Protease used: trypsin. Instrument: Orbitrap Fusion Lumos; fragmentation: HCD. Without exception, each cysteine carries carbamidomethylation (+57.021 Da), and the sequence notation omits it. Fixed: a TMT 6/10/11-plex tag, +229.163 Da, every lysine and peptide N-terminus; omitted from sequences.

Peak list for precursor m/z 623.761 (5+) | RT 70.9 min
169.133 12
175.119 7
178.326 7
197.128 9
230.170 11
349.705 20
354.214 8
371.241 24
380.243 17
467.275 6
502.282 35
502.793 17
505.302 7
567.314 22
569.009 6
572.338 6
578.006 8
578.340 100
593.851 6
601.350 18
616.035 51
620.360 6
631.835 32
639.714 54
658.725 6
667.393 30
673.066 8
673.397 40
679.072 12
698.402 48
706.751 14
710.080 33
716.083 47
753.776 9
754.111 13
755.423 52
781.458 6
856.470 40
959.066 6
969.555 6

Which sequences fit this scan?
KGDSSAEELKLATQLTGPVMPVR - near certain

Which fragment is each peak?
169.133 PV-CO internal, 175.119 y1, 197.128 PV internal, 230.170 whole tag, 349.705 y6^2+, 354.214 y3-NH3, 371.241 y3, 380.243 b3^2+, 467.275 b5^2+, 502.282 y4, 502.793 b6^2+, 567.314 b7^2+, 578.340 b10^3+, 601.350 y5, 616.035 b11^3+, 620.360 precursor-NH3^5+, 631.835 b8^2+, 639.714 b12^3+, 673.397 b13^3+, 698.402 y6, 716.083 b14^3+, 753.776 b15^3+, 754.111 b15^3+ iso1, 755.423 y7, 856.470 y8, 959.066 b12^2+, 969.555 y9